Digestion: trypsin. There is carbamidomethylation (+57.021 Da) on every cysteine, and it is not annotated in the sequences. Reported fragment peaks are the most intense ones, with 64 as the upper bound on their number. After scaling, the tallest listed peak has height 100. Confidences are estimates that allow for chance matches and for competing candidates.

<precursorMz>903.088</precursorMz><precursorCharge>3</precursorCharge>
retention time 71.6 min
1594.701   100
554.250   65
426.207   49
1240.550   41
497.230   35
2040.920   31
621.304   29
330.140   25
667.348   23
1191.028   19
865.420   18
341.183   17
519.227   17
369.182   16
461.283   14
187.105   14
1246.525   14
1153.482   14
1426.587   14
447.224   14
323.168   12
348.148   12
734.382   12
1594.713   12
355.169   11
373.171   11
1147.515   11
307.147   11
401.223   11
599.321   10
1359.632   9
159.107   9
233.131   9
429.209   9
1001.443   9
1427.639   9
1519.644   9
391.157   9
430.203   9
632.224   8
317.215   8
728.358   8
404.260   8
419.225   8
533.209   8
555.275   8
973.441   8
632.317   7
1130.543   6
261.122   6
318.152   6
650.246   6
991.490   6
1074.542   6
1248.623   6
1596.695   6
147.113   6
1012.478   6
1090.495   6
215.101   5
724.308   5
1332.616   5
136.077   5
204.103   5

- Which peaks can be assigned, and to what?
  136.077 -> immonium Y | 147.113 -> y_1 | 159.107 -> y_3++ | 187.105 -> internal-SV | 233.131 -> internal-PY-CO | 261.122 -> internal-PY | 317.215 -> y_3 | 330.140 -> internal-PYS-H2O | 341.183 -> a_4 | 348.148 -> internal-PYS | 355.169 -> internal-PAW | 369.182 -> b_4 | 404.260 -> y_4 | 426.207 -> b_5 | 447.224 -> internal-PYSV | 461.283 -> y_5 | 497.230 -> b_6 | 554.250 -> b_7 | 621.304 -> y_6 | 667.348 -> b_8 | 734.382 -> y_7 | 865.420 -> y_8 | 1012.478 -> y_18-NH3++ | 1153.482 -> y_10 | 1240.550 -> y_11 | 1426.587 -> y_12 | 1594.713 -> y_14 | 2040.920 -> y_18

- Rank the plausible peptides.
  [-17.0265]-QASVGAGIPYSVPAWSCQMICGSGLK, probability 99%

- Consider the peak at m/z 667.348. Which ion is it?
  m/z 667.348 is identified as b_8, representing the first 8 residues (QASVGAGI), charge 1+.

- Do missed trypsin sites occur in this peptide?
  It has none.